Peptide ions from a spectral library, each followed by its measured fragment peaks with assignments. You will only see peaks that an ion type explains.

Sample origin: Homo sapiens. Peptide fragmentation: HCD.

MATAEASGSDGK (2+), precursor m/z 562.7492
102.055[17] imm. E
104.054[55] imm. M
129.103[28] y1-H2O+
130.086[6] y1-NH3+
145.097[27] int(AT-CO)
147.112[10] y1+
155.082[8] int(AT-H2O)
173.092[44] int(AT)
175.090[100] a2+
201.088[11] int(AE)
203.085[56] b2+
204.134[29] y2+
286.122[23] b3-H2O+
304.133[38] b3+
319.164[5] y3+
357.159[11] b4-H2O+
406.195[5] y4+
452.702[10] y10-H2O++
463.214[35] y5+
488.224[17] y11-H2O++
532.236[7] y6-H2O+
550.248[49] y6+
621.286[78] y7+
732.316[24] y8-H2O+
750.328[76] y8+
821.364[74] y9+
904.411[7] y10-H2O+
922.412[74] y10+
975.431[10] y11-H2O+
993.441[30] y11+
Assignment confidence: 99%